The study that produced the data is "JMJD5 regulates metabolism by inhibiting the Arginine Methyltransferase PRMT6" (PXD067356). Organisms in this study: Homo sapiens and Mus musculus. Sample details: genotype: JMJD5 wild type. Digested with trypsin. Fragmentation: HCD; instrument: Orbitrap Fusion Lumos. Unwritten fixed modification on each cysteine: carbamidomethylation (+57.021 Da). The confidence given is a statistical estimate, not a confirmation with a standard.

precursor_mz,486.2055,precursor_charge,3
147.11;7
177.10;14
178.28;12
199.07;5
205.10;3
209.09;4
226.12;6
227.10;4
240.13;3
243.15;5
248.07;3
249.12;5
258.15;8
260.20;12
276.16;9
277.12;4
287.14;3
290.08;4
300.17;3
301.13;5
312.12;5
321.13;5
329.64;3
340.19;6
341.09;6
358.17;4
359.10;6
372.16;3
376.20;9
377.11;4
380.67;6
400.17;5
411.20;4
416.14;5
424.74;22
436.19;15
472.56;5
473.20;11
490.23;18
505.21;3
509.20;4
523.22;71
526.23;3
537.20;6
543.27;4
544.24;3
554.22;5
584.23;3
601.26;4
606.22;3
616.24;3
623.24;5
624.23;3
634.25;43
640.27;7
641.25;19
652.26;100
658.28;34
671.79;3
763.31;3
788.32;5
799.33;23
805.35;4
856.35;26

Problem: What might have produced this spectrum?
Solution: NKDDQGFESCEK (confidence 99%)

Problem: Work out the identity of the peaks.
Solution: 147.11: y1, 276.16: y2, 436.19: y3, 523.22: y4, 652.26: y5, 799.33: y6, 400.17: y6++, 856.35: y7, 671.79: y11++, 243.15: b2, 358.17: b3, 473.20: b4, 601.26: b5, 301.13: b5++, 658.28: b6, 329.64: b6++, 805.35: b7, 258.15: y2-H2O, 505.21: y4-H2O, 634.25: y5-H2O, 226.12: b2-NH3, 584.23: b5-NH3, 640.27: b6-H2O, 641.25: b6-NH3, 321.13: b6-NH3++, 788.32: b7-NH3, 177.10: internal-GF-CO, 205.10: internal-GF, 248.07: internal-SC, 249.12: internal-FE-CO, 277.12: internal-FE, 290.08: internal-CE, 359.10: internal-ESC-H2O, 377.11: internal-ESC, 416.14: internal-DDQG